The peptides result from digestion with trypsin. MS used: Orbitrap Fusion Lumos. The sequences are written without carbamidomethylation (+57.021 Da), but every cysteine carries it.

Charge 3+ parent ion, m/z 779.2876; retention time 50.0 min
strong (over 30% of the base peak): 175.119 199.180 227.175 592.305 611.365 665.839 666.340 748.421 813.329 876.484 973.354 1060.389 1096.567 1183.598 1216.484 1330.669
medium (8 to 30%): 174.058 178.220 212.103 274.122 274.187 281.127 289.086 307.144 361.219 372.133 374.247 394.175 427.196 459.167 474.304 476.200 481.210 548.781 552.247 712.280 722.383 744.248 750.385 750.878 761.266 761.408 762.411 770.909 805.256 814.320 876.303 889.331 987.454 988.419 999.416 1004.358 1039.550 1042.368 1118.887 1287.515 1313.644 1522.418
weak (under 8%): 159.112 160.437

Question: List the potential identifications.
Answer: (+42.01)-MDPNCSCAAAGVSCTCASSCK (99%)

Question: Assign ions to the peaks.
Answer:
y2 307.144
y3 394.175
y4 481.210
y5 552.247
y6 712.280
y7 813.329
y8 973.354
y9 1060.389
y11 1216.484
y12 1287.515
b1 174.058
b2 289.086
y9-H2O 1042.368
int. PNC 372.133
int. PNCS 459.167
Likely co-fragmented peptide: LLFSGYQHHLSVR (2+), giving y1 175.119, b2 227.175, y2 274.187, y3 361.219, b3 374.247, y4 474.304, y5 611.365, y6 748.421, y7 876.484, y8 1039.550, y9 1096.567, y10 1183.598, y11 1330.669